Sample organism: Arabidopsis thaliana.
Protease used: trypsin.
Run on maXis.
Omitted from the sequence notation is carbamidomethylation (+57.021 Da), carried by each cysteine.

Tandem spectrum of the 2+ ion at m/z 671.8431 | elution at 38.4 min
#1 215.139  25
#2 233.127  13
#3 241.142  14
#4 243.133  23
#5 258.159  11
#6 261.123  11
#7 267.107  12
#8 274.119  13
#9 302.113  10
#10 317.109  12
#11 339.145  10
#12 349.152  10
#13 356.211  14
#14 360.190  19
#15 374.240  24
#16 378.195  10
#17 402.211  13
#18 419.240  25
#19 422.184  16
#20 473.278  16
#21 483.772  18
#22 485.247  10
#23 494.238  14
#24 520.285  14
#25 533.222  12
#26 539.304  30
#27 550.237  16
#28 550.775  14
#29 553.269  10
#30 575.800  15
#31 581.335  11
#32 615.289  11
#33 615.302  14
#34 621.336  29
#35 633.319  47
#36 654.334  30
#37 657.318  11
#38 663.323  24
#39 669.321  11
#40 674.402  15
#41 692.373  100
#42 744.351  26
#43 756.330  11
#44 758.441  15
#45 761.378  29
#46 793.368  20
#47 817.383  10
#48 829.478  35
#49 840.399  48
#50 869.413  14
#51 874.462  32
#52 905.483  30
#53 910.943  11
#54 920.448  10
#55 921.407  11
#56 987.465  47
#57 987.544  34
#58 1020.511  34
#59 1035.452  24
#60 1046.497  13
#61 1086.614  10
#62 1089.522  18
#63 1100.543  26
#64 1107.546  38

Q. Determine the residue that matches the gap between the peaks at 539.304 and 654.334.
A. Peak-to-peak difference 115.030; matches aspartate (D), residue mass 115.027.

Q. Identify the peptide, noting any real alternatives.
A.
1) LELFGEDHNIR (0.99)

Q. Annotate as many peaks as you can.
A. y4 (539.30), y5 (654.33), y7 (840.40), y8 (987.47), y8²⁺ (494.24), y9 (1100.54), y9²⁺ (550.78), y10²⁺ (615.30), b2 (243.13), b3 (356.21), a2 (215.14), precursor-NH3²⁺ (663.32)

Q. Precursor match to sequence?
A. Calculation gives m/z 671.8411, hence an error of +2.9 ppm.

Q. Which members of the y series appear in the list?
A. y4, y5, y7, y8, y9 and y10.

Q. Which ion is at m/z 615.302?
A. m/z 615.302 corresponds to y10²⁺, i.e. the last 10 residues (ELFGEDHNIR), charge 2+.